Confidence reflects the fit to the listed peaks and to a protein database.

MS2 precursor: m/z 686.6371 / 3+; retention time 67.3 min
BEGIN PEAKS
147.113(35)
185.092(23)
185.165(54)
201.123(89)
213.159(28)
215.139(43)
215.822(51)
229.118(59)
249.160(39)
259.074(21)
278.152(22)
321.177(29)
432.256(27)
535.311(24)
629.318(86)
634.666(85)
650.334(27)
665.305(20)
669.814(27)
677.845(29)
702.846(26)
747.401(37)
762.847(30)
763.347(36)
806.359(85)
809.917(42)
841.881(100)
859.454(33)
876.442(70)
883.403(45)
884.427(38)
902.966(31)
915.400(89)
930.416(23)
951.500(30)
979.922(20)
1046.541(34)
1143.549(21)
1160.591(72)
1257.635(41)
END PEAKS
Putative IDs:
1) VEM[Oxidation]ASGEERAEALEMMMK	90%
Molecular formula: C82H140N22O31S4
Calculated monoisotopic mass: 2056.8938 Da
Error: -2.1 ppm
Cleavages seen: 8 of 17
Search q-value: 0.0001
Source protein: Microtubule-associated protein 4 (MAP4, P36225)
Protein positions: 227-244
Protein's organism: Bos taurus
Measured neutral mass: 2056.889 Da
Order not shown by the fragments: G6-E7, E8-M16
Annotation: 147.113 y1, 201.123 a2, 229.118 b2, 278.152 y2, 665.305 p-64(3+), 669.814 y11(2+), 762.847 y13(2+), 763.347 y13(2+)+i, 806.359 y14(2+), 841.881 y15(2+), 883.403 y16-64(2+), 915.400 y16(2+), 979.922 y17(2+)
Probable second peptide in the scan: LVNGLEDSIGLSR, 2+, precursor 686.87. Ions: 213.159 b2, 432.256 y4, 747.401 y7, 876.442 y8, 1046.541 y10, 1160.591 y11

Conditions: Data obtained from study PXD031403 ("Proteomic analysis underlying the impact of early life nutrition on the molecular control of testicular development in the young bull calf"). Biological source: Bos taurus. Sample details: material: testes parenchyma. Enzymatic digestion was performed using trypsin. Spectra were recorded on Q Exactive using HCD fragmentation.